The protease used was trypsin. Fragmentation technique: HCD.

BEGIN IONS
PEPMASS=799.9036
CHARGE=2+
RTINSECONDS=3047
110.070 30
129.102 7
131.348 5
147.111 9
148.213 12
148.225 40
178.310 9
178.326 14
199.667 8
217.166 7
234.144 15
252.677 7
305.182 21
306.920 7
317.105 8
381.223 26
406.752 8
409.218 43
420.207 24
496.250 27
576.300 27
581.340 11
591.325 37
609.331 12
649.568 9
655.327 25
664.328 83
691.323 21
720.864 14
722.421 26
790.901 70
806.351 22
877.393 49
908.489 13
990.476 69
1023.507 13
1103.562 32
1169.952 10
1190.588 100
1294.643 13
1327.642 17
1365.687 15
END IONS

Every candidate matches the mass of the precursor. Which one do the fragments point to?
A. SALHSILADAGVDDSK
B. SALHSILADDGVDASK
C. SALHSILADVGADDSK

B, peptide SALHSILADDGVDASK. Matches among the b and y ions: 17 for A, 22 for B and 17 for C.

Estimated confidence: 0.99
Fragment matches: 110.070 [immonium H] | 129.102 [y1-H2O] | 147.111 [y1] | 234.144 [y2] | 305.182 [y3] | 381.223 [a4] | 409.218 [b4] | 420.207 [y4] | 496.250 [b5] | 576.300 [y6] | 581.340 [a6] | 591.325 [b6-H2O] | 609.331 [b6] | 655.327 [y13-H2O 2+] | 664.328 [y13 2+] | 691.323 [y7] | 720.864 [y14 2+] | 722.421 [b7] | 790.901 [parent-H2O 2+] | 806.351 [y8] | 877.393 [y9] | 908.489 [b9] | 990.476 [y10] | 1023.507 [b10] | 1103.562 [y11] | 1190.588 [y12] | 1294.643 [b13] | 1327.642 [y13] | 1365.687 [b14]